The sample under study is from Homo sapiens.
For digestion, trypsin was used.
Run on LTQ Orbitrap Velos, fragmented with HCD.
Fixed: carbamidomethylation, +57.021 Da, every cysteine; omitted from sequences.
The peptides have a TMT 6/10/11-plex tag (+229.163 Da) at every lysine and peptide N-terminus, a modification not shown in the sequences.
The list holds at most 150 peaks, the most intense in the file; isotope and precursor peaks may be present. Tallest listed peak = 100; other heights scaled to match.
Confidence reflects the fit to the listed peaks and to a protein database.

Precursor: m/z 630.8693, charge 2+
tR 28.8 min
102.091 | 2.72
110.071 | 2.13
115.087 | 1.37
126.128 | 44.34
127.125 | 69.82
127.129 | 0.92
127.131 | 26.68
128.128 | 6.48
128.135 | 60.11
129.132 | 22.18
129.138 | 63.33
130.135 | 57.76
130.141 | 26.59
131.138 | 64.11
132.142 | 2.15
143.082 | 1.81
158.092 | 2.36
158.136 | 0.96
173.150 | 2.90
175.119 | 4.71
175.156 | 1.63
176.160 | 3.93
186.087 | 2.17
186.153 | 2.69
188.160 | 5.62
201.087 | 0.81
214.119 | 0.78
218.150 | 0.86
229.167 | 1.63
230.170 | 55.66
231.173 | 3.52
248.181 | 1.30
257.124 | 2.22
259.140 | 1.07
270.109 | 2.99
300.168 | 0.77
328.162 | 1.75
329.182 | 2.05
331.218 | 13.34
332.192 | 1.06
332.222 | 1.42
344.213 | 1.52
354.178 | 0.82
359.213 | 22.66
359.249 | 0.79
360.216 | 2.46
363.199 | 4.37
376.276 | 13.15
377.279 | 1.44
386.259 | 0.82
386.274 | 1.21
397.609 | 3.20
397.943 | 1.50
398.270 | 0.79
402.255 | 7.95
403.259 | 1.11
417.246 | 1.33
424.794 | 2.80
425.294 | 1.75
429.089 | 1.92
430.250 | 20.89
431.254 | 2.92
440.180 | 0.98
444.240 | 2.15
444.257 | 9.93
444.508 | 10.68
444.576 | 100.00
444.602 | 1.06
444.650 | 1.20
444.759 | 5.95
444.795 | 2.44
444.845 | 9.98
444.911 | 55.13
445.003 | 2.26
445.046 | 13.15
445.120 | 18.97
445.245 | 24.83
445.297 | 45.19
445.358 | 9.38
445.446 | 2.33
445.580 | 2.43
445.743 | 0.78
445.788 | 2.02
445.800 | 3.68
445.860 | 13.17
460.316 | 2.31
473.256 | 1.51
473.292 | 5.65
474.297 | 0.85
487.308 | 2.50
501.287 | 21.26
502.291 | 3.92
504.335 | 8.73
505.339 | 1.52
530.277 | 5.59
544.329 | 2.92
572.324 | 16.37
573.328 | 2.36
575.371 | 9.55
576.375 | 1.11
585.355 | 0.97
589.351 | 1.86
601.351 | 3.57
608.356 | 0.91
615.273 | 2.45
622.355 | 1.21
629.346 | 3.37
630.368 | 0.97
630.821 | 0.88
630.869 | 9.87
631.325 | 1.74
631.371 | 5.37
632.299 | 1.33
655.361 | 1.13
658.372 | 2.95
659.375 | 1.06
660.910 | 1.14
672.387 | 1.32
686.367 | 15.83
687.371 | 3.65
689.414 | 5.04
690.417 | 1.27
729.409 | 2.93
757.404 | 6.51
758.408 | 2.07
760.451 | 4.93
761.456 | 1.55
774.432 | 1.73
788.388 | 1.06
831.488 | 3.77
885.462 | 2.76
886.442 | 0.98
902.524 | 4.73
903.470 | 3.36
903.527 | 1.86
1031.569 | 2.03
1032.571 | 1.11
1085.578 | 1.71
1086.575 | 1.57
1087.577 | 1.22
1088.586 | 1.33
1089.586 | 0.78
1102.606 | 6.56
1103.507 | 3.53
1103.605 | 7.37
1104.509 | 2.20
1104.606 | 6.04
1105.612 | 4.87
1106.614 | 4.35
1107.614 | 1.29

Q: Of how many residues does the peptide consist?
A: 8 residues in total.

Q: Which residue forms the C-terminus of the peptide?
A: K, lysine.

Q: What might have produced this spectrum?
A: EAAANAQK
Estimated probability: 0.99

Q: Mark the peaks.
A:
376.276 → y1
504.335 → y2
575.371 → y3
689.414 → y4
760.451 → y5
831.488 → y6
902.524 → y7
359.213 → b1
430.250 → b2
501.287 → b3
572.324 → b4
686.367 → b5
757.404 → b6
885.462 → b7
359.249 → y1-NH3
487.308 → y2-NH3
672.387 → y4-NH3
331.218 → a1
402.255 → a2
473.292 → a3
544.329 → a4
658.372 → a5
729.409 → a6
622.355 → p-NH3^2
630.869 → p^2
214.119 → int AAA
257.124 → int AAN
328.162 → int AAAN
230.170 → intact tag
126.128 → tag reporter
127.125 → tag reporter
127.129 → tag reporter
127.131 → tag reporter
128.128 → tag reporter
128.135 → tag reporter
129.132 → tag reporter
129.138 → tag reporter
130.135 → tag reporter
130.141 → tag reporter
131.138 → tag reporter
132.142 → tag reporter+i
231.173 → intact tag+i
332.222 → a1+i
360.216 → b1+i
377.279 → y1+i
403.259 → a2+i
431.254 → b2+i
474.297 → a3+i
502.291 → b3+i
505.339 → y2+i
573.328 → b4+i
576.375 → y3+i
631.371 → p^2+i
659.375 → a5+i
687.371 → b5+i
690.417 → y4+i
758.408 → b6+i
761.456 → y5+i
903.527 → y7+i